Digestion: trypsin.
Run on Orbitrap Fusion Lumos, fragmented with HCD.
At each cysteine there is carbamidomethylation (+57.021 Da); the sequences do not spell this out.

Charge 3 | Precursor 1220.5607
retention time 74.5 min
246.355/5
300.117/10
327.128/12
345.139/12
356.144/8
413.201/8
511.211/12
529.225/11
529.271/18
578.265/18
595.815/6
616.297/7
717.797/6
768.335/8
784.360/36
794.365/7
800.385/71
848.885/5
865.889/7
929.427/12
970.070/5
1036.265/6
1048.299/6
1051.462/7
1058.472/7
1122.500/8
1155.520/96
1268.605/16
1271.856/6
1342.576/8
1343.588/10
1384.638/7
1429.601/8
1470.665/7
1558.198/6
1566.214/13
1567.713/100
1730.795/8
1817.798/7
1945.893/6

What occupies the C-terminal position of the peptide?
Arginine, R.

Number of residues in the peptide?
Number of residues: 34.

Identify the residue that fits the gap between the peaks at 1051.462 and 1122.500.
Spacing 71.038 -> alanine (A), residue mass 71.037.

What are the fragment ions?
1567.713 -> y14, 1155.520 -> y10, 800.385 -> y7, 784.360 -> y14++, 578.265 -> y10++, 529.271 -> y4, 1268.605 -> y11, 1566.214 -> y29++, 511.211 -> b5-H2O, 345.139 -> b3, 929.427 -> y8, 327.128 -> b3-H2O, 529.225 -> b5, 1343.588 -> b13 isotope, 300.117 -> int PSD, 1730.795 -> y15, 356.144 -> int PEE, 1342.576 -> b13, 1122.500 -> b11, 413.201 -> int PSDL, 1429.601 -> b14, 794.365 -> b8, 616.297 -> y5, 1817.798 -> y16, 1058.472 -> y9, 1051.462 -> b10, 1470.665 -> y13, 865.889 -> y15++

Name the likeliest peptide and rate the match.
ESQPSPPAQEAGYSTLAQSYPSDLPEEPSSPQER
Match probability: 0.99

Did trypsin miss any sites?
No missed cleavages.